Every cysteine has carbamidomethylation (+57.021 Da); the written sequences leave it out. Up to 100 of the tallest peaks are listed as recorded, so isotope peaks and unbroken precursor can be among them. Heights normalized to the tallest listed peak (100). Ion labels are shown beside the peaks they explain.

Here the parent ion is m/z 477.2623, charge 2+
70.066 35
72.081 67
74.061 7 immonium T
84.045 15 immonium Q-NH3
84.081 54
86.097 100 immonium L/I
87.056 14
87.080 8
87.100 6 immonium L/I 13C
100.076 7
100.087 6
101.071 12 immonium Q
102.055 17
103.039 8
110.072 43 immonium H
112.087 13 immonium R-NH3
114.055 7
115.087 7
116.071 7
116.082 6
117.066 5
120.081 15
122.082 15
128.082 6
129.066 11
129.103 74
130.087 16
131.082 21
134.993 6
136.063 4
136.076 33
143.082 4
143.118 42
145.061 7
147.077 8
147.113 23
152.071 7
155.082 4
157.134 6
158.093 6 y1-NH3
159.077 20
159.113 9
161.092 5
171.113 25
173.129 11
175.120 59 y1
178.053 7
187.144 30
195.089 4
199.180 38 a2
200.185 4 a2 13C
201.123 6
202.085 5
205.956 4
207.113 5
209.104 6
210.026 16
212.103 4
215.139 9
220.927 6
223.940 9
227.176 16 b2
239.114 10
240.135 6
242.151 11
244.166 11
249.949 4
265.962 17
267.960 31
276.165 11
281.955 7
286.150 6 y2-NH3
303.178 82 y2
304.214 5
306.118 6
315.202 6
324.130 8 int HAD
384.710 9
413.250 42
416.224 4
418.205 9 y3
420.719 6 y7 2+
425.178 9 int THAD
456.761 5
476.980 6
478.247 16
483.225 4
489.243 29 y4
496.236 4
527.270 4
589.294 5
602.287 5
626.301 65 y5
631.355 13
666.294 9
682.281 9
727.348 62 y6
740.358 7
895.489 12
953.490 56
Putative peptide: LLTHADQR (confident)
Modified residues: none | Formula: C40H68N14O13 | Bond coverage: 7 of 7 | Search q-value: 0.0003 | Taxon: Saccharomyces cerevisiae | Observed mass: 952.510 Da | Order taken from the database: none

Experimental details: Organisms in this study: Chlamydomonas reinhardtii and Saccharomyces cerevisiae. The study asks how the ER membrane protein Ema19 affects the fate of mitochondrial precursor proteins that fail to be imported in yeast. Yeast grown in full glucose medium, glass-bead lysis, GFP-Trap pull-down, on-bead trypsin digest, C18 stage tips; 30 cm C18 column, 90 min gradient, Q Exactive HF, data-dependent top15 HCD. Conditions of this sample: material: cell lysate; medium: full medium with 2% glucose; extract: GFP-Trap co-immunoprecipitation, on-bead tryptic digest. Proteins were digested with trypsin. Mass spectrometer used: Q Exactive HF. Processing: isotope clusters collapsed and converted to charge 1; other peaks left as measured.